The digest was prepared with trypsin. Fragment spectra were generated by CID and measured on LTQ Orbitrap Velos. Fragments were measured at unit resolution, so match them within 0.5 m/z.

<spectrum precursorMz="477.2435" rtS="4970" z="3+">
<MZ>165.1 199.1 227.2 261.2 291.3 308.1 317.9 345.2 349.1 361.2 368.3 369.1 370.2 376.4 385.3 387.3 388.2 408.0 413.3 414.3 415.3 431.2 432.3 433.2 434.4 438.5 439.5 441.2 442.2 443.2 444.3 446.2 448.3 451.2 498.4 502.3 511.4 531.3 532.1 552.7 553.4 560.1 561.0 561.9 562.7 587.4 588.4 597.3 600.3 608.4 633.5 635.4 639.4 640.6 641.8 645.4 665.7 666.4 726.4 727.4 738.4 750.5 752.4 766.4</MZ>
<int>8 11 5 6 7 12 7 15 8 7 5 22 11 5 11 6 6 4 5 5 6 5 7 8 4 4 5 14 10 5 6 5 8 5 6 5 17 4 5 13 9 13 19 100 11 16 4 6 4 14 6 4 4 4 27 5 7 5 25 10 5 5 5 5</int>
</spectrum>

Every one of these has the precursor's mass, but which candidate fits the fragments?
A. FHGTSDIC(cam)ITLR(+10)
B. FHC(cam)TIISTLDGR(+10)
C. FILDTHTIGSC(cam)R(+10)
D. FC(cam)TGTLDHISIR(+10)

D
b and y ions matched: 4 for A, 2 for B, 6 for C and 10 for D.

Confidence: 99%
Assigned peaks:
308.1 → b2
385.3 → y3
432.3 → y7^2
448.3 → b4-18
498.4 → y4
511.4 → y9^2
561.9 → y10^2
635.4 → y5
641.8 → y11^2
750.5 → y6